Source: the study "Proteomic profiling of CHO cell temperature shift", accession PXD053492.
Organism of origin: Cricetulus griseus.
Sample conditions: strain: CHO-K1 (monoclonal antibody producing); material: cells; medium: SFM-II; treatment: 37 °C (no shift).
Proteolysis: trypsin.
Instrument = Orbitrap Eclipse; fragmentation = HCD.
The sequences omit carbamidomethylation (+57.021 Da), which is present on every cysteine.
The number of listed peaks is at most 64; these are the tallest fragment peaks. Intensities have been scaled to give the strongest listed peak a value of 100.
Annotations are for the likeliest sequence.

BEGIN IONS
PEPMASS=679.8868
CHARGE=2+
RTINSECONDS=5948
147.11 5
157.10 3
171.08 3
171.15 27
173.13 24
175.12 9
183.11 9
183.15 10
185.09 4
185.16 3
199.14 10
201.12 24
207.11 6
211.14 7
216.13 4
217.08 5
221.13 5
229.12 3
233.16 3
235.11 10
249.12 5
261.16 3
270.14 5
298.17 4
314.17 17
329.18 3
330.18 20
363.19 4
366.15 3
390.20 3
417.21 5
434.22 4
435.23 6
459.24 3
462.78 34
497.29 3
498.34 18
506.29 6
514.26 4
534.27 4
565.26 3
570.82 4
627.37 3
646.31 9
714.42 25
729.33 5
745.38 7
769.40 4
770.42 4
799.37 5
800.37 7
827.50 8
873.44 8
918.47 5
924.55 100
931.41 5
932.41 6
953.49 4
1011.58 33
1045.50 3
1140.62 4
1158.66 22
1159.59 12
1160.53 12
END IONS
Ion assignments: 175.12 y1 +R | 498.34 y4 +PLL | 714.42 y6 +SE | 827.50 y7 +L | 924.55 y8 +P | 462.78 y8^2+ | 1011.58 y9 +S | 506.29 y9^2+ | 1158.66 y10 +F | 201.12 b2 +VT | 435.23 b4 +FS | 497.29 y9-18^2+ | 570.82 y10-18^2+ | 183.11 b2-18 | 330.18 b3-18 | 417.21 b4-18 | 173.13 a2 | 157.10 SP-28 internal | 183.15 PL-28 internal | 185.09 SP internal | 207.11 FS-28 internal | 211.14 PL internal | 217.08 SE internal | 221.13 TF-28 internal | 235.11 FS internal | 249.12 TF internal | 298.17 SPL internal
Candidate peptides:
1. VTFSPLSEPLLR - secure, 99%
Modified residues: none | Calculated monoisotopic mass: 1357.7606 Da | Observed mass: 1357.759 Da
Likely co-fragmented peptide: VVDLMAYMASKE (2+), giving 199.14 b2 | 314.17 b3 | 363.19 y3 | 434.22 y4 | 565.26 y5 | 799.37 y7